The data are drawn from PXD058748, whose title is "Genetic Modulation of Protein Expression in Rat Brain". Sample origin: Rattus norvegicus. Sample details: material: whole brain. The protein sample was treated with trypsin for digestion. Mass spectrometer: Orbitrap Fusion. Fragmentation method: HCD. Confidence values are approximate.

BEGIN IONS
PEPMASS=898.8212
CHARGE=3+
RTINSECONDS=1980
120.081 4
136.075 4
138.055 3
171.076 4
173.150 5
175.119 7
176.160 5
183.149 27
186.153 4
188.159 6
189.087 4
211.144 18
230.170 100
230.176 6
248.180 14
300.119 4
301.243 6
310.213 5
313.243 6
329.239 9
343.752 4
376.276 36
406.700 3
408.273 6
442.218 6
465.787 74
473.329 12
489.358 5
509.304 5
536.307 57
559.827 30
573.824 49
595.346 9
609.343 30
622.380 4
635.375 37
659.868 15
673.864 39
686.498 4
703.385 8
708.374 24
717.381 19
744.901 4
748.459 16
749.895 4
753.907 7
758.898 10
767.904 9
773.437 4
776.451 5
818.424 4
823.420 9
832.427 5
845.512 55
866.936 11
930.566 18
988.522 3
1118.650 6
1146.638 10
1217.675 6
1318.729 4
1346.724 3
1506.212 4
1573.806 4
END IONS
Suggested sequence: [TMT6plex]-VK[TMT6plex]EDSEAESTESVPLVC[Carbamidomethyl]K[TMT6plex]
Assignment confidence: very strong, 99%
Other contenders: none
Modified residues: a TMT 6/10/11-plex tag on the N-terminus, a TMT 6/10/11-plex tag on K2, carbamidomethylation on C17 and a TMT 6/10/11-plex tag on K18 | Molecular formula: C107[13C]12H199N24[15N]3O40S | Mass error: +0.6 ppm | Intensity explained: 78% | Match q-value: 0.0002 | Source protein: Metabotropic glycine receptor (Gpr158, D4A6L0) | Species: Rattus norvegicus | Observed mass: 2693.442 Da
Annotation:
int ST-H2O	171.076
int PL-CO	183.149
int ST	189.087
int PL	211.144
whole tag	230.170
a1	301.243
int VPL	310.213
b1	329.239
b2++	343.752
y1	376.276
b3++	408.273
b4++	465.787
b5++	509.304
y2	536.307
b6++	573.824
b7++	609.343
y3	635.375
b8++	673.864
b2	686.498
b9-H2O++	708.374
b9++	717.381
y4	748.459
b10-H2O++	758.898
b10++	767.904
b11-H2O++	823.420
b11++	832.427
y5	845.512
b12-H2O++	866.936
b4	930.566
a6	1118.650
b6	1146.638
b7	1217.675
a8	1318.729
b8	1346.724